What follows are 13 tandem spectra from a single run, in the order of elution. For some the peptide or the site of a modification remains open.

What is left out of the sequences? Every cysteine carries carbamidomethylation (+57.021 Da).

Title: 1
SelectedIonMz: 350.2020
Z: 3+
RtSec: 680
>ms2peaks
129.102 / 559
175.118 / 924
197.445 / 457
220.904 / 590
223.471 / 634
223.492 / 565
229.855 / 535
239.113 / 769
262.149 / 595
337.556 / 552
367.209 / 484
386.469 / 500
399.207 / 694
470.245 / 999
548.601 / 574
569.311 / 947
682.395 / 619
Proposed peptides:
1. KTHLVAHSR [0.99]
Molecular formula: C45H77N17O12 | Protein match: DNA-binding protein REPIN1 (Repin1, Q5U4E2)
Peaks accounted for:
470.245  y4
569.311  y5
175.118  y1
239.113  internal-TH
399.207  y3
682.395  y6
262.149  y2
367.209  b3

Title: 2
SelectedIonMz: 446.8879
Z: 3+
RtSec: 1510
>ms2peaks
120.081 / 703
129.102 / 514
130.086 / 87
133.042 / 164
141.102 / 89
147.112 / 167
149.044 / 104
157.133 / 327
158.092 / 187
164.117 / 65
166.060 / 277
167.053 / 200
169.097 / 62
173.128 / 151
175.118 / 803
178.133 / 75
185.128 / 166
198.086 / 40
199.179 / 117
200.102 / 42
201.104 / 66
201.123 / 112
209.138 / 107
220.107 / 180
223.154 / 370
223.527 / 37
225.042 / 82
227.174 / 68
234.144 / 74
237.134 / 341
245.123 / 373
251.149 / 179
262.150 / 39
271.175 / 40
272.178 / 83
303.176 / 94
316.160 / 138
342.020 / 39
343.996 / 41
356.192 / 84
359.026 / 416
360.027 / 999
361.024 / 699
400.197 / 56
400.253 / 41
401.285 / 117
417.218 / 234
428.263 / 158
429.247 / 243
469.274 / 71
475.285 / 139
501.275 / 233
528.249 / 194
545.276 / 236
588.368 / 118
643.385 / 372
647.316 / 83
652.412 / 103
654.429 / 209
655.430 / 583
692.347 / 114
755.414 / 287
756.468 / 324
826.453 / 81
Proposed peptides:
1. KASLSCFQNQR [0.99]
Molecular formula: C55H91N19O18S | Protein match: SWI/SNF-related matrix-associated actin-dependent regulator of chromatin subfamily A containing DEAD/H box 1 (Smarcad1, Q04692)
Peaks accounted for:
175.118  y1
120.081  immonium F
545.276  y4
417.218  y3
528.249  y4-NH3
158.092  y1-NH3
133.042  immonium C(cam)
692.347  y5
303.176  y2
647.316  b6
469.274  b5-H2O
400.197  y3-NH3
400.253  b4

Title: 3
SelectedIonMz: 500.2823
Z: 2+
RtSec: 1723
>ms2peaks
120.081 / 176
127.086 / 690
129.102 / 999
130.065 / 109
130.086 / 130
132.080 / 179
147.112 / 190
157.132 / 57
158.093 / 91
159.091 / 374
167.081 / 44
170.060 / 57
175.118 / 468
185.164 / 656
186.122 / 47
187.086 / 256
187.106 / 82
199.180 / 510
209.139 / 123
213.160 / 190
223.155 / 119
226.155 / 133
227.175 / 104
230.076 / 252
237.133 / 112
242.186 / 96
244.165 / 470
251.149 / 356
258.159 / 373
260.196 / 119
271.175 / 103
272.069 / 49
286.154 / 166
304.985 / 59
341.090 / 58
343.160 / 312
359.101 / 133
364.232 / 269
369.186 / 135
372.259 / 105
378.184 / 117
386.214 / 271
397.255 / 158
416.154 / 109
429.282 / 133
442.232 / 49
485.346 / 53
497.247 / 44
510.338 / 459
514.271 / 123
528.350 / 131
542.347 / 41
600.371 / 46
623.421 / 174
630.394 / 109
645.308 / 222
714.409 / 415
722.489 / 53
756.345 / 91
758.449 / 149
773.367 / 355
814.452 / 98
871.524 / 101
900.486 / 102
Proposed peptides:
1. VWNDLKPK [0.99]
Molecular formula: C47H74N12O12 | Protein match: Sorting nexin-8 (Snx8, Q8CFD4)
Peaks accounted for:
129.102  y1-H2O
244.165  y2
714.409  y6
159.091  immonium W
258.159  a2
147.112  y1
286.154  b2
226.155  y2-H2O
130.086  y1-NH3
372.259  y3
900.486  y7
485.346  y4
442.232  y7-NH3++
600.371  y5
Likely interfering peptide: LIQMQPNR (2+), giving y1 175.118, b2 227.175, y3 386.214, y4 514.271, y5 645.308, y6 773.367

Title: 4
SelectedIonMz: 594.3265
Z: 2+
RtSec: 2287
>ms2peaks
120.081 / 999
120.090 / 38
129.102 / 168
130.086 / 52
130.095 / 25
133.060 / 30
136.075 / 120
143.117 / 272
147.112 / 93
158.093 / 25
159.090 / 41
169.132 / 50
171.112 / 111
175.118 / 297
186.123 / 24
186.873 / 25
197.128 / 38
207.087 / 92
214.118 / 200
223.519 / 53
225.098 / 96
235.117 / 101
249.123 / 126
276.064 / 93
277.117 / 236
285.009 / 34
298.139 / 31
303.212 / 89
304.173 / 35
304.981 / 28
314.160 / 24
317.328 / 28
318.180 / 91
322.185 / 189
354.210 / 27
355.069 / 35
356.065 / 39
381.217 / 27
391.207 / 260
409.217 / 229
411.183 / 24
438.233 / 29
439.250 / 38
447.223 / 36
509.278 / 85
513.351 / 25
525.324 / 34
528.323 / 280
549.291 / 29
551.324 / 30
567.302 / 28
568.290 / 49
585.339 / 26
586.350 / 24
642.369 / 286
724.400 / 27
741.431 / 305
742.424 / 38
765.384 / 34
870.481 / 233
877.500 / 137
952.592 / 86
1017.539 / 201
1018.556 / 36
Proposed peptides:
1. GLFEVNPQKR [0.99]
Molecular formula: C53H86N16O15 | Protein match: Adipocyte plasma membrane-associated protein (Apmap, Q9D7N9)
Peaks accounted for:
120.081  immonium F
741.431  y6
175.118  y1
642.369  y5
528.323  y4
143.117  a2
277.117  internal-FE
870.481  y7
1017.539  y8
214.118  internal-VN
249.123  internal-FE-CO
171.112  b2
318.180  b3
303.212  y2
509.278  y8++
447.223  b4
354.210  internal-PQK
724.400  y6-NH3
158.093  y1-NH3
186.123  internal-VN-CO

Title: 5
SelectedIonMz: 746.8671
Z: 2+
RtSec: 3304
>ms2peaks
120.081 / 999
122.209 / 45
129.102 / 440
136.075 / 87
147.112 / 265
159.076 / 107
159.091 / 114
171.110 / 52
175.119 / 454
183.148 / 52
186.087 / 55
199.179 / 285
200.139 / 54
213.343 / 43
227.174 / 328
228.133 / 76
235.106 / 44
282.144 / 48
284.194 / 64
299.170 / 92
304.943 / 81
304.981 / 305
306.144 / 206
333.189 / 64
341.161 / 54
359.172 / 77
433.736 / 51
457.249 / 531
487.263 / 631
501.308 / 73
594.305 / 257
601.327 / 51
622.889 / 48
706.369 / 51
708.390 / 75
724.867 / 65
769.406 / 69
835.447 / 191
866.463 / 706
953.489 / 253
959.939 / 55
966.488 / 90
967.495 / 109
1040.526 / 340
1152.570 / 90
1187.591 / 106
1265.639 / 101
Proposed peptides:
1. TGFFSSPHMVQVR [0.99]
Molecular formula: C67H101N19O18S | Protein match: Folylpolyglutamate synthase, mitochondrial (Fpgs, P48760)
Peaks accounted for:
120.081  immonium F
866.463  y7
175.119  y1
1040.526  y9
594.305  y10++
953.489  y8
306.144  b3
159.076  b2
1187.591  y10
359.172  internal-MVQ
228.133  internal-VQ
501.308  y4
769.406  y6
200.139  internal-VQ-CO
433.736  y7++
235.106  internal-FS

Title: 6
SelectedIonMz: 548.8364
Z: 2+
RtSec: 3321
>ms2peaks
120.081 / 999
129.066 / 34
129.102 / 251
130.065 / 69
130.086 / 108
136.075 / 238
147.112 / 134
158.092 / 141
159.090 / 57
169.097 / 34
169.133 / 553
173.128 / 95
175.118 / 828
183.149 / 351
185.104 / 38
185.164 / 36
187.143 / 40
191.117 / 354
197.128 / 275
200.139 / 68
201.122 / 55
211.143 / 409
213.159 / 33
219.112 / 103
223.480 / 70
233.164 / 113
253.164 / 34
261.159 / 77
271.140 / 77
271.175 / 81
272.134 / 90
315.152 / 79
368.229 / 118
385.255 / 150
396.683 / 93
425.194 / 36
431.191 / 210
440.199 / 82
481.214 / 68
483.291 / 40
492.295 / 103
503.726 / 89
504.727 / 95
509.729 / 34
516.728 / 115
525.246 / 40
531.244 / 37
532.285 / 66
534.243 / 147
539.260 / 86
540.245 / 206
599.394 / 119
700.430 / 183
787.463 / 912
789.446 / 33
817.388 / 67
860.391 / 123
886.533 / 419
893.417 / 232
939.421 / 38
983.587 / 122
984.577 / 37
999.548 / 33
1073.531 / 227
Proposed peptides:
1. LPVSTTLPIR [0.99]
Molecular formula: C50H89N13O14 | Protein match: F-box and WD-40 domain protein 17 (Fbxw17, Q8CFE8)
Peaks accounted for:
787.463  y7
175.118  y1
886.533  y8
211.143  b2
183.149  a2
700.430  y6
385.255  y3
158.092  y1-NH3
983.587  y9
368.229  y3-NH3
492.295  y9++
271.175  y2-NH3
483.291  y9-H2O++

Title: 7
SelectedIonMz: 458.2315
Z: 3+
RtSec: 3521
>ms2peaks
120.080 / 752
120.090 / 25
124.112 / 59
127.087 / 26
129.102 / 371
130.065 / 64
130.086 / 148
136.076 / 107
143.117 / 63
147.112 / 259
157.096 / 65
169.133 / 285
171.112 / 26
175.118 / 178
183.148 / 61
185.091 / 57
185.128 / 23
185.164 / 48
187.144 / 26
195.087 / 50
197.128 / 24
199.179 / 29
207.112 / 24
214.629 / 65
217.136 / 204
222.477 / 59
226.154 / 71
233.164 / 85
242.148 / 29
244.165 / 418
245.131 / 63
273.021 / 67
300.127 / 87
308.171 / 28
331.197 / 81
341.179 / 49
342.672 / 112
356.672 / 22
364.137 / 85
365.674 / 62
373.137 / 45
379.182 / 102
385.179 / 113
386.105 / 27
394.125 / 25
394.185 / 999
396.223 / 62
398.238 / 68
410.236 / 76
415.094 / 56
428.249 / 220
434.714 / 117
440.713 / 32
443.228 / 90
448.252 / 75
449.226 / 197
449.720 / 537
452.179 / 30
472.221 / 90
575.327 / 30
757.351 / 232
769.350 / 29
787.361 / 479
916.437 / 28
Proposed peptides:
1. KKNSDDAPWSPK [0.55]
2. KKNSDDAWPSPK [0.35]
Peaks accounted for (first sequence):
244.165  y2
129.102  b2++
147.112  y1
130.086  y1-NH3
331.197  y3
226.154  y2-H2O
157.096  y3-H2O++

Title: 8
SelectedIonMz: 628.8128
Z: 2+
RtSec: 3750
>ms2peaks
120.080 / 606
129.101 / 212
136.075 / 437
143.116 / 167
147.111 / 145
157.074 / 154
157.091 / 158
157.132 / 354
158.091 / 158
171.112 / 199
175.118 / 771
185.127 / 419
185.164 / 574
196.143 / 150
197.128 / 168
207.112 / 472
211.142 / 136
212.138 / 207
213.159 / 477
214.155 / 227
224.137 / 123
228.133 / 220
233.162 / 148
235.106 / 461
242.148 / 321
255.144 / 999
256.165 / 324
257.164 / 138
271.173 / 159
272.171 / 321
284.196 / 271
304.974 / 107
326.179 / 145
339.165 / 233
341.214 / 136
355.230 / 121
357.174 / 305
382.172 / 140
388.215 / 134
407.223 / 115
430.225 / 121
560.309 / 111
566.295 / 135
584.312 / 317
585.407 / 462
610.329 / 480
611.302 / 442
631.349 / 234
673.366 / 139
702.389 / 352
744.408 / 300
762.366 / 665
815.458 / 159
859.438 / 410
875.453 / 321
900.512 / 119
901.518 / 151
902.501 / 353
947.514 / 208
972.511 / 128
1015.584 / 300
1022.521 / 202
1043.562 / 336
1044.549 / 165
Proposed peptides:
1. AYFLGYMVHR [0.90]
Molecular formula: C60H85N15O13S | Protein match: DNA-directed RNA polymerase II subunit RPB2 (Polr2b, Q8CFI7)
Peaks accounted for:
175.118  y1
762.366  y6
120.080  immonium F
207.112  a2
235.106  b2
136.075  immonium Y
875.453  y7
1022.521  y8
158.091  y1-NH3
382.172  b3

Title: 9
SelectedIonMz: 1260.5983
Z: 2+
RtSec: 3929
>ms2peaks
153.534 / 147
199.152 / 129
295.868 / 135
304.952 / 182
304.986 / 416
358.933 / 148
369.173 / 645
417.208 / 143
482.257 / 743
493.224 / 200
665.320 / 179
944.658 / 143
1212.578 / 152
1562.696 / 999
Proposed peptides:
1. (-17.03)-QGSLINSFKPSGPTAASCQLSSGDK [0.60]
Peaks accounted for:
1562.696  y16
482.257  b5
369.173  b4
493.224  y5
665.320  b7-H2O

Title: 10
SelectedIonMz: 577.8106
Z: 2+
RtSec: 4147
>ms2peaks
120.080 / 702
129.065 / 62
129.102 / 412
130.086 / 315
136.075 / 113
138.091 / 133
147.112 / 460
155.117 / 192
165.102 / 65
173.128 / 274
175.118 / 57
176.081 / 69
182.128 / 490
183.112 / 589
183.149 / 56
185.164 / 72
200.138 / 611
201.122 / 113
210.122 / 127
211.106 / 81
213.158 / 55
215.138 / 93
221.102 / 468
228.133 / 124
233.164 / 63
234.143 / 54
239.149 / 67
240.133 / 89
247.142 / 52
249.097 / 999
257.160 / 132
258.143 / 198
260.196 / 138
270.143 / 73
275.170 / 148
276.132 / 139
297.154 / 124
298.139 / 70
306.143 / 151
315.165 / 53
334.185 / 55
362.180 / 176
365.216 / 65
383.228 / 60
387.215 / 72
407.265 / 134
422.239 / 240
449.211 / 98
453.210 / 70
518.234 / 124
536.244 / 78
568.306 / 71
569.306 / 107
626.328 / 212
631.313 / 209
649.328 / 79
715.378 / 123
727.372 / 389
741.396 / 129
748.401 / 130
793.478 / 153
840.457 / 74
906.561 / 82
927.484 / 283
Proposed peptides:
1. QVSITGFFQK [0.99]
Molecular formula: C54H83N13O15 | Protein match: DNA polymerase delta subunit 3 (Pold3, Q9EQ28)
Peaks accounted for:
120.080  immonium F
200.138  a2
147.112  y1
129.102  y1-H2O
727.372  y6
130.086  y1-NH3
927.484  y8
422.239  y3
626.328  y5
258.143  y2-NH3
306.143  internal-TGF
275.170  y2
257.160  y2-H2O
210.122  b2-H2O
228.133  b2
297.154  b3-H2O
715.378  b7-H2O
569.306  y4
211.106  b2-NH3
840.457  y7
568.306  b6-H2O
453.210  internal-TGFF
298.139  b3-NH3
315.165  b3

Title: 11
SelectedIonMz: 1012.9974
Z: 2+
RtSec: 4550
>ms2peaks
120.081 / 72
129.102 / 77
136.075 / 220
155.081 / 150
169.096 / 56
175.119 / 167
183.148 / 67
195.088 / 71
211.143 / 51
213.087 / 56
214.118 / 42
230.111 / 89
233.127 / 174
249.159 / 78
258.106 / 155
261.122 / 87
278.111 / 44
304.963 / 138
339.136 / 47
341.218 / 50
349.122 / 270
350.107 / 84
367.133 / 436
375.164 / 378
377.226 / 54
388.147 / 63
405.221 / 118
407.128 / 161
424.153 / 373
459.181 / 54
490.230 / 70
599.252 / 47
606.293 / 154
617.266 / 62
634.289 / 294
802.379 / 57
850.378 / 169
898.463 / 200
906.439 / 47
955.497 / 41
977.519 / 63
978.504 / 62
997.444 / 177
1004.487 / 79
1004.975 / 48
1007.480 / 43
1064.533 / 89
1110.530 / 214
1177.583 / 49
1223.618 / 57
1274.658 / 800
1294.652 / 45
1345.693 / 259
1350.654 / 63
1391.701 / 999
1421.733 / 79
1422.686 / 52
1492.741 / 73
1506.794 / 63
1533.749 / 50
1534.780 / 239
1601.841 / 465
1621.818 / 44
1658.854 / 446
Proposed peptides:
1. DNHGPLPALLFSCQSGVGR [0.99]
Molecular formula: C87H137N27O27S | Protein match: Paladin (Pald1, P70261)
Peaks accounted for:
1391.701  y13
1601.841  y15
1658.854  y16
367.133  b3
424.153  b4
634.289  b6
349.122  b3-H2O
1110.530  y10
898.463  y17++
997.444  y9
850.378  y8
175.119  y1
407.128  b4-NH3
606.293  a6
155.081  internal-GP
405.221  internal-HGPL
350.107  b3-NH3
1004.487  precursor-NH3++
120.081  immonium F
195.088  internal-HG
183.148  internal-PL-CO
617.266  b6-NH3
802.379  b8
1223.618  y11
169.096  internal-PA
1422.686  b13
211.143  internal-PL
339.136  a3
1294.652  y12
214.118  internal-GVG
955.497  y18++

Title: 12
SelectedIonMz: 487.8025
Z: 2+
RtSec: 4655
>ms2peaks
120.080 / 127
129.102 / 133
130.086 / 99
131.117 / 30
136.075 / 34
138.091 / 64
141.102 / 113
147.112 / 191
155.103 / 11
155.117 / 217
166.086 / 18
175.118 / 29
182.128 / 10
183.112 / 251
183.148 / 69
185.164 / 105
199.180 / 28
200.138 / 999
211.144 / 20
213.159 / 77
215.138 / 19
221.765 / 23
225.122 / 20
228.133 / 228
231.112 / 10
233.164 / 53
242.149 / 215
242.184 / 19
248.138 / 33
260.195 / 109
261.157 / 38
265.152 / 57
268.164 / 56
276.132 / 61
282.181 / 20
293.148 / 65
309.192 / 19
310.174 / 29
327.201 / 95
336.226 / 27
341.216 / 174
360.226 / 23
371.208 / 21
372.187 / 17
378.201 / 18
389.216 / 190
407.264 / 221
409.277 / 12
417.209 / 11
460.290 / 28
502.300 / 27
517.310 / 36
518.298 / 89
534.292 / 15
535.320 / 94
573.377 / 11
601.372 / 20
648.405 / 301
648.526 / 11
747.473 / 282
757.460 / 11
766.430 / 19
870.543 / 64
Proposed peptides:
1. NLVLQFLK [0.99]
Molecular formula: C47H79N11O11 | Protein match: Tip-associated protein (Nxf2, Q4ZGD8)
Peaks accounted for:
200.138  a2
648.405  y5
747.473  y6
228.133  b2
407.264  y3
242.149  internal-LQ
147.112  y1
389.216  internal-LQF
341.216  internal-VLQ
129.102  y1-H2O
120.080  immonium F
260.195  y2
185.164  internal-LV-CO
130.086  y1-NH3
327.201  b3
535.320  y4
518.298  y4-NH3
213.159  internal-LV
276.132  internal-QF
268.164  y4++
233.164  internal-FL-CO
261.157  internal-FL
517.310  y4-H2O
248.138  internal-QF-CO
310.174  b3-NH3
502.300  internal-LQFL
242.184  y2-H2O
309.192  b3-H2O

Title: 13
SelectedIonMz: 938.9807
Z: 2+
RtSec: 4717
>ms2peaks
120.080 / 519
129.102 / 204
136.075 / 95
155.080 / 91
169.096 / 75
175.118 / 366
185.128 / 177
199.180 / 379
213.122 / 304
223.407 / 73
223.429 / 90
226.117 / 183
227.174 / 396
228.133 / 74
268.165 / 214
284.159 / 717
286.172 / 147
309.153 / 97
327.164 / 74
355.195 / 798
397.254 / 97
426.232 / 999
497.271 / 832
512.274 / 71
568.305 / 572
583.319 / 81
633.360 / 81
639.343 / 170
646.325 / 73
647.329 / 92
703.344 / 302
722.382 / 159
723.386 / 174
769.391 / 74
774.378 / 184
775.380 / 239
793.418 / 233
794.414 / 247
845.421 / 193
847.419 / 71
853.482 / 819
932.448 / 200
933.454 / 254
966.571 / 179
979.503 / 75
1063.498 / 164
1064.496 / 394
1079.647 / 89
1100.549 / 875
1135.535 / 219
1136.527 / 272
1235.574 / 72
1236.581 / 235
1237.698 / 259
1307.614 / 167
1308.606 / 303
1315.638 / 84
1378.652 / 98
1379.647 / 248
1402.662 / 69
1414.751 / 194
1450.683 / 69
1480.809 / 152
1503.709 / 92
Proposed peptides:
1. LLFTSSQPFSWADHLK [0.99]
Molecular formula: C89H129N21O24
Peaks accounted for:
1100.549  y9
120.080  immonium F
227.174  b2
199.180  a2
129.102  y1-H2O
397.254  y3
1503.709  y13
1315.638  y11
583.319  y5
769.391  y6
512.274  y4
1402.662  y12

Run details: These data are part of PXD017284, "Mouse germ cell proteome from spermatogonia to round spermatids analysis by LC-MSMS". organism=Mus musculus. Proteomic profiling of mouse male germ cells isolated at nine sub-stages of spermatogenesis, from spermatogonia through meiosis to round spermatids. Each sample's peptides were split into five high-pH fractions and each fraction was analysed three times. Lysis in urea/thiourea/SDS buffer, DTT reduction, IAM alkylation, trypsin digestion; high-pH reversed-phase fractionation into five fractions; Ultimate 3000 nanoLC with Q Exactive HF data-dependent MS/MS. Experimental condition: material: male germ cells; fraction: fraction 5. Peptides were produced with trypsin as the protease. Run on Q Exactive HF, fragmented with HCD.